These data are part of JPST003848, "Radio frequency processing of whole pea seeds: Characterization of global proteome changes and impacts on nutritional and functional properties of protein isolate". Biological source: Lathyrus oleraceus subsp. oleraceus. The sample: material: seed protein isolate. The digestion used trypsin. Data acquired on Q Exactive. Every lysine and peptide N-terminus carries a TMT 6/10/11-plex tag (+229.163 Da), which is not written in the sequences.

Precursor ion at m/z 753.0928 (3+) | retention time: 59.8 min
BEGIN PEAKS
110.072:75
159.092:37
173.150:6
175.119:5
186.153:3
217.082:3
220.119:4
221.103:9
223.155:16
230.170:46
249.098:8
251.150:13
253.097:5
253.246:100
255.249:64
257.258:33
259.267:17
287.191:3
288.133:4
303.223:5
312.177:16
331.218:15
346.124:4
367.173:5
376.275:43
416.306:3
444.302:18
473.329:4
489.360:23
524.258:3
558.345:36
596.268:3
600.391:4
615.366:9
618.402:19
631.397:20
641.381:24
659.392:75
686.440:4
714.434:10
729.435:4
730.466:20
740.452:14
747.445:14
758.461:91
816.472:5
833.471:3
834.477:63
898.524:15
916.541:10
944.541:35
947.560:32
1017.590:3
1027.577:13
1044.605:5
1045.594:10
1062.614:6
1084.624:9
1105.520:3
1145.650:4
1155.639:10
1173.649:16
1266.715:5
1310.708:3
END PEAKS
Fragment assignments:
| m/z | ion |
|---|---|
| 376.275 | y1 |
| 489.360 | y2 |
| 618.402 | y3 |
| 747.445 | y4 |
| 834.477 | y5 |
| 947.560 | y6 |
| 1084.624 | y7 |
| 331.218 | b1 |
| 444.302 | b2 |
| 558.345 | b3 |
| 659.392 | b4 |
| 758.461 | b5 |
| 944.541 | b6 |
| 1045.594 | b7 |
| 1173.649 | b8 |
| 1310.708 | b9 |
| 600.391 | y3-H2O |
| 729.435 | y4-H2O |
| 816.472 | y5-H2O |
| 641.381 | b4-H2O |
| 740.452 | b5-H2O |
| 1027.577 | b7-H2O |
| 1155.639 | b8-H2O |
| 303.223 | a1 |
| 416.306 | a2 |
| 631.397 | a4 |
| 730.466 | a5 |
| 916.541 | a6 |
| 1017.590 | a7 |
| 1145.650 | a8 |
| 217.082 | int(SE) |
| 223.155 | int(HL-CO) |
| 251.150 | int(HL) |
| 288.133 | int(WT) |
| 346.124 | int(SEE) |
| 367.173 | int(TQH) |
| 110.072 | imm H |
| 159.092 | imm W |
| 230.170 | intact tag |
Ranked matches:
1) TLNTVWTQHLSEEIK (99%)
Mods: only the fixed ones | Chemical formula: C96[13C]8H167N23[15N]2O30 | Precursor error: +2.0 ppm | Intensity explained: 71% | Bond coverage: 14 of 14 | Measured neutral mass: 2256.257 Da